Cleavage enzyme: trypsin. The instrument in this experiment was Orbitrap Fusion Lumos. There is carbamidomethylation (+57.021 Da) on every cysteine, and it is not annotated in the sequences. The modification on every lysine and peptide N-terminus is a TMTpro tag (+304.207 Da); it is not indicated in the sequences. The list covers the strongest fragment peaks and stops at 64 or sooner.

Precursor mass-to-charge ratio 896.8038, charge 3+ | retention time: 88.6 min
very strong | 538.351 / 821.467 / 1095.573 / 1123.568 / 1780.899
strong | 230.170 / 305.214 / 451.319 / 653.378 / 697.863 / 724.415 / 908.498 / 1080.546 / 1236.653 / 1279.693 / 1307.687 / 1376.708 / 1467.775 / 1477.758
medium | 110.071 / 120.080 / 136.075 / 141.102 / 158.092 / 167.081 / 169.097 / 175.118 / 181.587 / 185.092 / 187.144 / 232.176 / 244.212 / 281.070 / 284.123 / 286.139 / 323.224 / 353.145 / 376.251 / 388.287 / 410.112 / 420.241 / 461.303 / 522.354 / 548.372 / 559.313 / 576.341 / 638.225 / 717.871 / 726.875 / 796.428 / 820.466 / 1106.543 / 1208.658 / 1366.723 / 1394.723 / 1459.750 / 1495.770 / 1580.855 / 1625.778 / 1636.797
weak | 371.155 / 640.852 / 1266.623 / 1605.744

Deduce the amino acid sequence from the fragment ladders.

Converting the precursor at m/z 896.8038 (3+) to neutral mass gives 2687.390 Da.

Start at 19.018 (water plus a proton) and follow the y series from the C-terminus:
y1 451.319: +432.301 = K(+304.21)
y2 538.351: +87.032 = S
y3 653.378: +115.027 = D
y4 724.415: +71.037 = A
y5 821.467: +97.052 = P
y6 908.498: +87.031 = S
y8 1080.546: +172.048 = a gap that may be D + G (this step gives no order)
Mass difference, last y ion to MH+: 1607.85 = a gap, not read here

b series (read from the N-terminus; start 1.007, a proton):
b1 420.241: +419.234 = D with the terminal +304.21
b2 576.341: +156.100 = R
b? 1123.568: +547.227 = a gap, not read here
b? 1236.653: +113.085 = L/I
b? 1307.687: +71.034 = A
b? 1394.723: +87.036 = S
b? 1495.770: +101.047 = T
b? 1780.899: +285.129 = a gap that may be E + R, or V + W (this step gives no order)

Between the cleavages of b 1495.770 and y 1080.546, by the precursor mass: 113.09 = L/I

Combined: DR<gap 547.227>LASTL<gap 172.048>SPADSK. These steps give only the mass of each gap. L = Leu or Ile.

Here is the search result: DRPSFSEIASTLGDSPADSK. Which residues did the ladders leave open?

547.227: PSFSE, 547.228 by calculation
172.048: GD, 172.048 by calculation
The whole peptide comes to 2687.390 Da, against 2687.390 measured.

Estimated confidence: 99%
Identified fragments:
- y1 +K, 451.32
- y2 +S, 538.35
- y3 +D, 653.38
- y4 +A, 724.42
- y5 +P, 821.47
- y6 +S, 908.50
- y8 +GD, 1080.55
- y12^2, 726.88
- b1 +D, 420.24
- b2 +R, 576.34
- b7, 1123.57
- b8 +I, 1236.65
- b9 +A, 1307.69
- b10 +S, 1394.72
- b10^2, 697.86
- b11 +T, 1495.77
- b14 +LGD, 1780.90
- y12-H2O^2, 717.87
- b2-NH3, 559.31
- b7-NH3, 1106.54
- b10-H2O, 1376.71
- b11-H2O, 1477.76
- a7, 1095.57
- a8, 1208.66
- a9, 1279.69
- a10, 1366.72
- a11, 1467.78
- PA-CO internal, 141.10
- PS-H2O internal, 167.08
- PA internal, 169.10
- PS internal, 185.09
- PAD internal, 284.12
- LGD internal, 286.14
- DSPA internal, 371.16
- F immonium, 120.08
- whole tag, 305.21